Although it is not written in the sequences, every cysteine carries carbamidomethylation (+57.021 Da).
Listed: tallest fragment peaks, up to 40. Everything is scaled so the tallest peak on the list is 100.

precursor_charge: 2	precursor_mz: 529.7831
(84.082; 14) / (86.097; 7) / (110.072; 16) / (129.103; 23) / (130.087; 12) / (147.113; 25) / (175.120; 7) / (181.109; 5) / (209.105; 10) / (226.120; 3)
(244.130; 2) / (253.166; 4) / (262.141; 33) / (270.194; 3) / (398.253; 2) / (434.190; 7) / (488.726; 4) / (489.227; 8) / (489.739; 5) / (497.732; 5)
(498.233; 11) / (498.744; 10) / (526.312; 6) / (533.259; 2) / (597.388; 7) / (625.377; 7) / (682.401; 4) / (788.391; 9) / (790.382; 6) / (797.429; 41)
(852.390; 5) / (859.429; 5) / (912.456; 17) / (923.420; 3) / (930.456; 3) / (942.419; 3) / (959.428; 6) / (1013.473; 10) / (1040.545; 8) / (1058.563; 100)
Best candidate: IRQQVGDDK
Estimated probability: 0.99
Lower-ranked matches: none found
Monoisotopic mass: 1057.5516 Da
Precursor mass error: +0.0 ppm
Matched intensity: 69%
Bonds covered: 7 of 8
Protein: GMP synthase [glutamine-hydrolyzing] (guaA, A0A411IPQ4)
Protein positions: 221-229
Measured neutral mass: 1057.552 Da
Order taken from the database: I1-R2
Ion assignments: [(84.082, "imm K-NH3"), (86.097, "imm L/I"), (129.103, "y1-H2O"), (130.087, "y1-NH3"), (147.113, "y1"), (244.130, "y2-H2O"), (253.166, "b2-NH3"), (262.141, "y2"), (270.194, "b2"), (398.253, "b3"), (434.190, "y4"), (526.312, "b4"), (533.259, "y5"), (597.388, "a5"), (625.377, "b5"), (682.401, "b6"), (797.429, "b7"), (912.456, "b8"), (1058.563, "parent")]

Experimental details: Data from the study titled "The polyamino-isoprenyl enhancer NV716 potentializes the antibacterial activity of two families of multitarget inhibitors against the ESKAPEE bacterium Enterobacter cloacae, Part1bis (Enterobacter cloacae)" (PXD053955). The sample material stems from Enterobacter cloacae. Conditions of this sample: strain: ATCC 23355; material: cell lysate; extract: streptavidin enrichment of click-labelled proteins. Digest: trypsin. Spectra from Q Exactive Plus. Fragment m/z values are singly charged equivalents where a charge could be assigned, and as recorded otherwise.